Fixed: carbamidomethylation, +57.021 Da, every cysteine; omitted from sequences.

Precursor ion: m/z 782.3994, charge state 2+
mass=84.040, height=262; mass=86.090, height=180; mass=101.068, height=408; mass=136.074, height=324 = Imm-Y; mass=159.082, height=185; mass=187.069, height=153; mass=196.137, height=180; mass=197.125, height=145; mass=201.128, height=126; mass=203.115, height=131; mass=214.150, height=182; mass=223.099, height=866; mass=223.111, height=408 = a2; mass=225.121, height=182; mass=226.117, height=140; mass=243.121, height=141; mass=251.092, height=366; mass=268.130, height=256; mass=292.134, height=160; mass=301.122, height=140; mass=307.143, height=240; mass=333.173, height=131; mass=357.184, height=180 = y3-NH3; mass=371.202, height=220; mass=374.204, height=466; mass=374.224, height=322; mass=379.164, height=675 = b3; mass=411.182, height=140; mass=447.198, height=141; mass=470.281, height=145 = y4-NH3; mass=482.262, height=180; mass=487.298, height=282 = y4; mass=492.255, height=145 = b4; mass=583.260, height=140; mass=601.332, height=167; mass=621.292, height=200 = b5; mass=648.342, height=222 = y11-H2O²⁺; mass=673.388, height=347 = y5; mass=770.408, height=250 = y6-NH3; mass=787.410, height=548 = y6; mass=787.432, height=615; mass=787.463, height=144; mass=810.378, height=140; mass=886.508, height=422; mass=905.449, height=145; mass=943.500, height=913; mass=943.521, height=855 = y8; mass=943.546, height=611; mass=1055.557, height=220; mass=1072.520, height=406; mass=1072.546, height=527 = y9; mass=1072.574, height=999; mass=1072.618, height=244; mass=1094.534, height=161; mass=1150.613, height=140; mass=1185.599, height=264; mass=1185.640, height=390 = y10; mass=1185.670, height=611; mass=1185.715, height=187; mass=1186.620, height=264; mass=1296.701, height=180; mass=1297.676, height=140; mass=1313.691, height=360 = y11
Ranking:
- SYQLEGVNWLAQR, probability 0.99
Mods: none | Chemical formula: C70H106N20O21 | Intensity explained: 31% | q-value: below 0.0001 | Protein: Chromodomain-helicase-DNA-binding protein 1-like (CHD1L, Q86WJ1) | Organism: Homo sapiens

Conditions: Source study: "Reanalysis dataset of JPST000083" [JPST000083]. The sample was obtained from Homo sapiens. Proteins were digested with trypsin. The measurements were made on TripleTOF 5600.